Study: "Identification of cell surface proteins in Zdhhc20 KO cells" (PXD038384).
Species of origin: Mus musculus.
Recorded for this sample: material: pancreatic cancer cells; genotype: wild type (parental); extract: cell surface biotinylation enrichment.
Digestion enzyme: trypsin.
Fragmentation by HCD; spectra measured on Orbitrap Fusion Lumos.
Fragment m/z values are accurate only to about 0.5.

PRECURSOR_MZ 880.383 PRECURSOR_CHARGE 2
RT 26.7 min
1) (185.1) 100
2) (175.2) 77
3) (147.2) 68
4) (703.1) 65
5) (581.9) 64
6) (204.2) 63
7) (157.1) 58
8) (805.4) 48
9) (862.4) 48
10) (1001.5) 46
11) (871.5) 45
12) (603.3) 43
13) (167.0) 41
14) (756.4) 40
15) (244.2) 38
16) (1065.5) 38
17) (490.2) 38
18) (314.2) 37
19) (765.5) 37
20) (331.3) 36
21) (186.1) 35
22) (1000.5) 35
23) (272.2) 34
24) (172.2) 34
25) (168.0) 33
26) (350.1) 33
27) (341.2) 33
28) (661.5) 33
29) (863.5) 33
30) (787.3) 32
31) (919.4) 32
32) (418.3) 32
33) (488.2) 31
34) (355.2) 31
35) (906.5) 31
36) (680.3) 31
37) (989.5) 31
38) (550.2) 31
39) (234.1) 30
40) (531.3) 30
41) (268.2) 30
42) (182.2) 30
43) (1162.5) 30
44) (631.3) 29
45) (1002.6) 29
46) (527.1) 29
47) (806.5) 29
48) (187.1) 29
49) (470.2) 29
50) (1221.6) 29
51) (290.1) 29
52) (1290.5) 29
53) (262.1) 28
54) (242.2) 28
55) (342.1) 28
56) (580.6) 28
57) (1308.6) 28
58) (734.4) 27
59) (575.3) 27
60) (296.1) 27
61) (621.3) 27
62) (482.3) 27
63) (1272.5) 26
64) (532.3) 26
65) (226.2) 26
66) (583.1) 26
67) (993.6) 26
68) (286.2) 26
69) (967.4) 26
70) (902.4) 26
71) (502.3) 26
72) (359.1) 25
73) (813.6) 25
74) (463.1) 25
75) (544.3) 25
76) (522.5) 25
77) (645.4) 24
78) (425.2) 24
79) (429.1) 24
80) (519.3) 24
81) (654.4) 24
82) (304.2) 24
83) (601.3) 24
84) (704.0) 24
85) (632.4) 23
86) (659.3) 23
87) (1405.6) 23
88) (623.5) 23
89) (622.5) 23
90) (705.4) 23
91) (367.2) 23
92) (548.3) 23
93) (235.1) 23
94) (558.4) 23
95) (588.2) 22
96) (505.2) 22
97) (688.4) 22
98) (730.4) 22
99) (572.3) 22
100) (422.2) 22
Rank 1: SSPSFSSLHYQDAGNY (99%)
Chemical formula: C77H106N20O28 | Theoretical neutral mass: 1758.7485 Da | Intensity explained: 18% | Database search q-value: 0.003 | Organism: Mus musculus | Neutral mass: 1758.751 Da | Cleavage: one end was not made by the enzyme
Fragment assignments:
  147.2 a2
  157.1 b2-H2O
  175.2 b2
  182.2 y1
  244.2 a3
  272.2 b3
  296.1 y2
  341.2 b4-H2O
  359.1 b4
  488.2 b5-H2O
  575.3 b6-H2O
  680.3 b7
  871.5 prec-H2O^2+
  967.4 y8
  1221.6 b11